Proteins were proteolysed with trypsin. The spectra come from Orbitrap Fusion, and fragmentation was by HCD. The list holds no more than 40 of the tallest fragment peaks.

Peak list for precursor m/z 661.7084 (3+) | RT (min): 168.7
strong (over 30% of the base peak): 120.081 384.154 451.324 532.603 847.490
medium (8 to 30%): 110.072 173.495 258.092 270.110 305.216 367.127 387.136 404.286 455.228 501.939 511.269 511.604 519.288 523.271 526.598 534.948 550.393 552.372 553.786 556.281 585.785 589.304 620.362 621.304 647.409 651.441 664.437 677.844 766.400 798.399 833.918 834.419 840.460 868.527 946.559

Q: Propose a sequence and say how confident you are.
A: (tmtpro)-VTLNDVPC(cam)EVTK(tmtpro) - very strong

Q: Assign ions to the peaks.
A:
ion	m/z
y1	451.324
b5	847.490
y2	552.372
b6	946.559
y3	651.441
int(PC(cam)E)	387.136
b1	404.286
tag ion	305.216
y6++	519.288

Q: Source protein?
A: Plexin-B2 (Plxnb2, B2RXS4), residues 933 to 944 (other genes whose proteins hold it: 1).

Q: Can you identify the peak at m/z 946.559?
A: m/z 946.559 is labelled b6, which refers to the first 6 residues (VTLNDV), charge 1+.

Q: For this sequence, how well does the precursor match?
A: m/z calculated: 661.7074. Resulting error: +1.5 ppm.